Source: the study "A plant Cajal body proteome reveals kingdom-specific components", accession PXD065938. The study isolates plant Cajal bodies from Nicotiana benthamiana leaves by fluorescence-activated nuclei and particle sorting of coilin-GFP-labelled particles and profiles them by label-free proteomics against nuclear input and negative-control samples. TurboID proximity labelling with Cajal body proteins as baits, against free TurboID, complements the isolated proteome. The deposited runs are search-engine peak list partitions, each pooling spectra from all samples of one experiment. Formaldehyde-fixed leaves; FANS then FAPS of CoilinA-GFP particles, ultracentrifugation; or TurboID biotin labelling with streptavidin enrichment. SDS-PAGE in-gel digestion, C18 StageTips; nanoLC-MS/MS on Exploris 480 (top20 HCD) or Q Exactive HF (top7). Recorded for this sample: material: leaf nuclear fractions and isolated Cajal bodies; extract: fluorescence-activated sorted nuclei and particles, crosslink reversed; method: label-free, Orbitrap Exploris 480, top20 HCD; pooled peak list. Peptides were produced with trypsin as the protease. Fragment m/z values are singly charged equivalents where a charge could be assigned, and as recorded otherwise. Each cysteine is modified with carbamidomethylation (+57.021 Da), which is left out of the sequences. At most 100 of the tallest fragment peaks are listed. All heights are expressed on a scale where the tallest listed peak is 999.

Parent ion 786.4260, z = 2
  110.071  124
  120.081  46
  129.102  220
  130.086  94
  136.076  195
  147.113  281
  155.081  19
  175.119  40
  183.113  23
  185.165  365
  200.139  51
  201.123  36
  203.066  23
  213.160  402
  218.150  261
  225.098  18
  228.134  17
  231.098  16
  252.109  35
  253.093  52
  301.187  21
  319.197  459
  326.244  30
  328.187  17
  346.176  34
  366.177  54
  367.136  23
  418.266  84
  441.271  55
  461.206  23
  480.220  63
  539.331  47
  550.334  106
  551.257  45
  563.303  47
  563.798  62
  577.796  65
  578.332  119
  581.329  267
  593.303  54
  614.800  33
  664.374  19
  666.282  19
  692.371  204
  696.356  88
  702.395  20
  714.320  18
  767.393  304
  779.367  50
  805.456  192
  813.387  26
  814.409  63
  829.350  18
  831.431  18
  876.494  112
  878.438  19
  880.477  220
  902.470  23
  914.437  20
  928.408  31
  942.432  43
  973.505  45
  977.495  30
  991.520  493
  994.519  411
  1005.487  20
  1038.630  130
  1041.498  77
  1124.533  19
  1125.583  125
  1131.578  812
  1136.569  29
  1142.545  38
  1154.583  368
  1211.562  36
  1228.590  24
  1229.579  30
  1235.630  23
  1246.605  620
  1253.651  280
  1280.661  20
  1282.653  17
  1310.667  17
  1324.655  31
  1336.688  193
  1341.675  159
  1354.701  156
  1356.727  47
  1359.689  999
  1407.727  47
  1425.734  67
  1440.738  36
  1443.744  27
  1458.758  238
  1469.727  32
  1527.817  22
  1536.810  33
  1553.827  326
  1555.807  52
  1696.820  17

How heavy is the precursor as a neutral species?
1570.837 Da, found by subtracting 1.00728 from the m/z and multiplying the difference by 2.

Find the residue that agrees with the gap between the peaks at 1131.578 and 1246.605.
The distance between the peaks is 115.027, which fits the residue mass of aspartate (D), 115.027.

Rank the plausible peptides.
1. LVLDHNIADYVTAK, confident, 99%

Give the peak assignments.
110.071 -> imm(H) | 129.102 -> y1-H2O | 130.086 -> y1-NH3 | 136.076 -> imm(Y) | 147.113 -> y1 | 185.165 -> a2 | 200.139 -> y2-H2O | 201.123 -> y2-NH3 | 213.160 -> b2 | 218.150 -> y2 | 225.098 -> DH-CO internal | 228.134 -> NI internal | 252.109 -> HN internal | 253.093 -> DH internal | 301.187 -> y3-H2O | 319.197 -> y3 | 326.244 -> b3 | 328.187 -> VLD internal | 366.177 -> LDH internal | 367.136 -> DHN internal | 418.266 -> y4 | 441.271 -> b4 | 480.220 -> LDHN internal | 550.334 -> a5 | 577.796 -> b10²⁺ | 578.332 -> b5 | 581.329 -> y5 | 614.800 -> y11-H2O²⁺ | 664.374 -> a6 | 692.371 -> b6 | 696.356 -> y6 | 767.393 -> y7 | 805.456 -> b7 | 876.494 -> b8 | 880.477 -> y8 | 973.505 -> b9-H2O | 977.495 -> y9-NH3 | 991.520 -> b9 | 994.519 -> y9 | 1131.578 -> y10 | 1136.569 -> b10-H2O | 1154.583 -> b10 | 1228.590 -> y11-H2O | 1229.579 -> y11-NH3 | 1235.630 -> b11-H2O | 1246.605 -> y11 | 1253.651 -> b11 | 1336.688 -> b12-H2O | 1341.675 -> y12-H2O | 1354.701 -> b12 | 1359.689 -> y12 | 1407.727 -> b13-H2O | 1425.734 -> b13 | 1440.738 -> y13-H2O | 1458.758 -> y13

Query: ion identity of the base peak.
The ion y12 gives the peak at m/z 1359.689; it corresponds to the last 12 residues (LDHNIADYVTAK), charge 1+.

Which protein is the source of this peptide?
Pre-mRNA-processing-splicing factor 8-like (LOC104226961, A0A1U7WJD8, Nicotiana sylvestris), residues 1058 to 1071 (other genes whose proteins hold it: 5).